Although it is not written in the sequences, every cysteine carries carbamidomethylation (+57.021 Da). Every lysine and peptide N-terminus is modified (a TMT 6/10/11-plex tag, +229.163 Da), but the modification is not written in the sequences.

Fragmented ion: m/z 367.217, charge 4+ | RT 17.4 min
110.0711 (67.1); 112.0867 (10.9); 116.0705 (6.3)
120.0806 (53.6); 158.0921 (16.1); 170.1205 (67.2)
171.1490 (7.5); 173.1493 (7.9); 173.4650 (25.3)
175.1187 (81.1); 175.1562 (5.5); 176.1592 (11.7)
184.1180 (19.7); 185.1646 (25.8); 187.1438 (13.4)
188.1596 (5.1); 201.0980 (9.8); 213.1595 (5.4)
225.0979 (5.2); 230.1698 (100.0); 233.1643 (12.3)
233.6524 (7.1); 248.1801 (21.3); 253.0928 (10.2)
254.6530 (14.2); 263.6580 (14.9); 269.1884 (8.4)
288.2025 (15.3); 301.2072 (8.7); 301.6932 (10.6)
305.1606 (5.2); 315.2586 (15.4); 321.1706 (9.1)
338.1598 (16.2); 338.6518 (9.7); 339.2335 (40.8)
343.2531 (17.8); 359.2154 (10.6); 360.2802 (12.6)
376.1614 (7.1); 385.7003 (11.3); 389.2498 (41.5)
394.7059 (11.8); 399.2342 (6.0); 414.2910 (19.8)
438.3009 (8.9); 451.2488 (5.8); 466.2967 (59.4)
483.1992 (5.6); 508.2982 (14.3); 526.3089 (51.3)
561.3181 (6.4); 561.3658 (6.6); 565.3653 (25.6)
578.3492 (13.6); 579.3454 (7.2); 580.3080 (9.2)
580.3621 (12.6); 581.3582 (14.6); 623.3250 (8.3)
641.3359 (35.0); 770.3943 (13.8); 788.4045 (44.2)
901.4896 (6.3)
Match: HVVIFDHTIR
ID confidence: firm
Could also be: none
Mods: only the fixed ones
Formula: C65[13C]4H109N18[15N]O16
Calculated monoisotopic mass: 1464.8404 Da
Intensity explained: 67%
Cleavages seen: 9 of 9
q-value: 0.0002
Taxon: Chaetomium thermophilum
Labelled peaks: 110.0711 [imm. H], 112.0867 [imm. R-NH3], 120.0806 [imm. F], 158.0921 [y1-NH3], 175.1187 [y1], 184.1180 [b1++], 185.1646 [VI-CO internal], 213.1595 [VI internal], 225.0979 [DH-CO internal], 230.1698 [tag ion], 233.6524 [b2++], 253.0928 [DH internal], 254.6530 [y4-H2O++], 263.6580 [y4++], 288.2025 [y2], 321.1706 [y5++], 339.2335 [a1], 385.7003 [y6-H2O++], 389.2498 [y3], 394.7059 [y6++], 438.3009 [a2], 451.2488 [y7++], 466.2967 [b2], 508.2982 [y4-H2O], 526.3089 [y4], 565.3653 [b3], 623.3250 [y5-H2O], 641.3359 [y5], 770.3943 [y6-H2O], 788.4045 [y6], 901.4896 [y7]

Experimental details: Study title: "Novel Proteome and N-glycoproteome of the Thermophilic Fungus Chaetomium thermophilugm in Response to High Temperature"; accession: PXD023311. organism=Thermochaetoides thermophila. The sample: strain: CGMCC 3.17990; material: mycelium; medium: CCM medium; time: 3 days growth; temperature: 30, 50 and 55 °C mixed in one TMT set; fraction: 15. The digestion used trypsin. Spectra from Q Exactive Plus, fragmentation method HCD.